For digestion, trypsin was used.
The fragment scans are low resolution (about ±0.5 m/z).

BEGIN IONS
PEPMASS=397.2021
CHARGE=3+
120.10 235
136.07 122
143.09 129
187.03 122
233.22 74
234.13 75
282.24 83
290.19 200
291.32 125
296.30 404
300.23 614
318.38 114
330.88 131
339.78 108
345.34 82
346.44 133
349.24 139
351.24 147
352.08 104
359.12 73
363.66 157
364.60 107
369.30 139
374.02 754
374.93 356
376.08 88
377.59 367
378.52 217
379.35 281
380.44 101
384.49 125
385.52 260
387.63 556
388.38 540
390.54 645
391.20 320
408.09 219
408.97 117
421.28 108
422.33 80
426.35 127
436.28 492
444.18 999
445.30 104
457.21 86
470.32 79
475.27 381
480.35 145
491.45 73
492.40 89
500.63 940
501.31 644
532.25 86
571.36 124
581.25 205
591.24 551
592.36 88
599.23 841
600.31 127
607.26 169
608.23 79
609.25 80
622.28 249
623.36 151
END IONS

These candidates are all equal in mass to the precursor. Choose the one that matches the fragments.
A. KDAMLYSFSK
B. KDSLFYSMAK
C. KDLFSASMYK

It is B, KDSLFYSMAK.

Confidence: 0.99
Peak labels: 349.24 [y3], 436.28 [y4], 599.23 [y5], 300.23 [y5 2+], 374.02 [y6 2+], 444.18 [b4], 591.24 [b5], 296.30 [b5 2+], 377.59 [b6 2+], 421.28 [b7 2+ or y7-H2O 2+], 391.20 [prec-H2O 3+], 120.10 [immonium F], 136.07 [immonium Y], 445.30 [b4 isotope], 592.36 [b5 isotope], 600.31 [y5 isotope]